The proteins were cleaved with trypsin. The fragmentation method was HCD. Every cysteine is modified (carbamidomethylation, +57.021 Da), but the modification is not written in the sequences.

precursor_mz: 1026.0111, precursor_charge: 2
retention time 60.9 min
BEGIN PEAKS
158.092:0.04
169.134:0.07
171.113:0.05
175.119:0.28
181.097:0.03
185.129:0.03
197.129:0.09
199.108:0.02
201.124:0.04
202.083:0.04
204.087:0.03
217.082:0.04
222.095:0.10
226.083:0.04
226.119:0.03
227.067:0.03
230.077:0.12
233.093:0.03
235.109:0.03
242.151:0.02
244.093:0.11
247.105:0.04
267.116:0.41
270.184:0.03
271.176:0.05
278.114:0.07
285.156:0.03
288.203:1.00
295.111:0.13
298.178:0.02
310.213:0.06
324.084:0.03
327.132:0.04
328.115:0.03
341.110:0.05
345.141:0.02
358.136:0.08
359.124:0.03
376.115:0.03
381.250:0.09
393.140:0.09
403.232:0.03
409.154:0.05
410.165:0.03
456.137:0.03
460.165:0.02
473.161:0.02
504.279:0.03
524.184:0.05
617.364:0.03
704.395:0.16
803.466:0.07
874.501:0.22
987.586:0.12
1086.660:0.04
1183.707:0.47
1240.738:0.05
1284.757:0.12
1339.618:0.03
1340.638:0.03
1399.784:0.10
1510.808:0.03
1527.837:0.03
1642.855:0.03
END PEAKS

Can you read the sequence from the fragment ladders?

The uncharged mass of the precursor at m/z 1026.0111 (2+) is 2050.008 Da.

y ladder, read from the C-terminal end, beginning with water plus a proton (19.018):
y1 175.119: +156.101 = R
y2 288.203: +113.084 = L/I
y3 403.232: +115.029 = D
y4 504.279: +101.047 = T
y5 617.364: +113.085 = L/I
y6 704.395: +87.031 = S
y7 803.466: +99.071 = V
y8 874.501: +71.035 = A
y9 987.586: +113.085 = L/I
y10 1086.660: +99.074 = V
y11 1183.707: +97.047 = P
y12 1284.757: +101.050 = T
y13 1399.784: +115.027 = D
y14 1527.837: +128.053 = Q
y15 1642.855: +115.018 = D
Delta (MH+ - last y): 408.16 = a gap (residues unknown)

The b-ion series, read from the N-terminus, with a start of 1.007 (one proton):
b2 295.111: +294.104 = a gap consistent with F + M(+15.99), or M + Y
b3 409.154: +114.043 = N
b4 524.184: +115.030 = D

These steps get as far as [294.104 Da]NDQDTPVLAVSLTDLR, leaving the gaps open. I and L are not distinguished.

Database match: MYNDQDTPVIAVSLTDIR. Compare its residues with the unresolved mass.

294.104: MY, 294.104 by calculation
The peptide's calculated mass is 2050.004 Da.

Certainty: firm
Identified fragments: 288.20 = y2+, 1183.71 = y11+, 267.12 = a2+, 175.12 = y1+, 874.50 = y8+, 704.40 = y6+, 295.11 = b2+, 987.59 = y9+, 1284.76 = y12+, 230.08 = int(ND), 244.09 = int(DQ), 1399.78 = y13+, 381.25 = int(PVIA), 393.14 = int(YND), 197.13 = int(PV), 358.14 = int(NDQ), 278.11 = int(YN), 803.47 = y7+, 169.13 = int(PV-CO), 310.21 = int(PVI), 524.18 = b4+, 409.15 = b3+, 171.11 = int(AV), 271.18 = y2-NH3+, 158.09 = y1-NH3+, 201.12 = int(SL), 1086.66 = y10+, 202.08 = int(ND-CO), 217.08 = int(DT), 327.13 = int(QDT-H2O), 617.36 = y5+, 403.23 = y3+, 1510.81 = y14-NH3+, 181.10 = int(TP-H2O), 504.28 = y4+, 1642.86 = y15+, 1527.84 = y14+, 185.13 = int(IA), 199.11 = int(TP), 473.16 = int(NDQD), 298.18 = int(TPV), 345.14 = int(QDT), 460.17 = int(DQDT)